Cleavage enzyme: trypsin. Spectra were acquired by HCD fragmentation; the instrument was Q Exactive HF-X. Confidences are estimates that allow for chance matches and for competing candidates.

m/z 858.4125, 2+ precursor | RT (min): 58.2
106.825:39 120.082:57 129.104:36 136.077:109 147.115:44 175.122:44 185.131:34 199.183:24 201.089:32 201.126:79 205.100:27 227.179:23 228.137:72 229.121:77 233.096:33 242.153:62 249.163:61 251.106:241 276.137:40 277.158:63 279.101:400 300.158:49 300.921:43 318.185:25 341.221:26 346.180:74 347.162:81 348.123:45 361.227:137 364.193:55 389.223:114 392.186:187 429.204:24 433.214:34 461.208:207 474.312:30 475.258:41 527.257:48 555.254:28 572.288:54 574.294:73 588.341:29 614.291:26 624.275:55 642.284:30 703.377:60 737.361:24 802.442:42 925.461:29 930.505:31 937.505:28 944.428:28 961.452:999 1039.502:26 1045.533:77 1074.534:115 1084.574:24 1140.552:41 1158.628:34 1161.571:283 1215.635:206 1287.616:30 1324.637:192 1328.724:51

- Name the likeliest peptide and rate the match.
  1. N[+0.9840]YLYSIPYEYYAR	98%

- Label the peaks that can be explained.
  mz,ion
175.122,y1
572.288,y4
961.452,y7
1074.534,y8
1161.571,y9
1324.637,y10
279.101,b2
392.186,b3
555.254,b4
642.284,b5
944.428,y7-NH3
624.275,b5-H2O
737.361,b6-H2O
251.106,a2
364.193,a3
527.257,a4
614.291,a5
201.126,internal-SI
249.163,internal-YL-CO
277.158,internal-YL
136.077,imm. Y

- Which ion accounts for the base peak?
  At m/z 961.452 the ion is y7, which denotes the last 7 residues (PYEYYAR), charge 1+.

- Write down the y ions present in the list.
  y1, y4, y7, y8, y9 and y10.

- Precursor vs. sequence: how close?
  Computed m/z 858.4012, giving +13.1 ppm error.

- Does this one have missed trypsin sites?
  No, none.